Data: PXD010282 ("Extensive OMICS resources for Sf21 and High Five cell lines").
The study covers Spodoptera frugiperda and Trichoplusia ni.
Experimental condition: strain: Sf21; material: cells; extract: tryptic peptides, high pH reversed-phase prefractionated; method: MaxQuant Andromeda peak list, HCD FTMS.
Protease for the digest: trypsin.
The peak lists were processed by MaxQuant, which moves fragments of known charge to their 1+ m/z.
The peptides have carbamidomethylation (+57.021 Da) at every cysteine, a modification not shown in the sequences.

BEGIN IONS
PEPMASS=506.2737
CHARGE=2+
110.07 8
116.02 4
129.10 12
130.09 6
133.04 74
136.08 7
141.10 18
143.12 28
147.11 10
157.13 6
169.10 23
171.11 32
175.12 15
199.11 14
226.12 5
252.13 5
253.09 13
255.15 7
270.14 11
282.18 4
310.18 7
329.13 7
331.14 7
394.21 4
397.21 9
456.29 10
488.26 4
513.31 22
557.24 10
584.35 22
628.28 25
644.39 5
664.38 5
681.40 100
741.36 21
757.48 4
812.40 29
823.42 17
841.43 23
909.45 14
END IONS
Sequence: AVCPAGPAIR, near certain
Modifications: only the fixed ones; Molecular formula: C43H74N14O12S; Calculated monoisotopic mass: 1010.5331 Da; Stretches of unproven order: A1-V2, P7-I9
Fragment ions:
133.04  immonium C(cam)
141.10  int PA-CO
143.12  a2
169.10  int PA
171.11  b2
175.12  y1
226.12  int PAG
282.18  int PAI
329.13  int CPA
331.14  b3
394.21  int PAGPA
456.29  y4
513.31  y5
584.35  y6
664.38  y7-NH3
681.40  y7
841.43  y8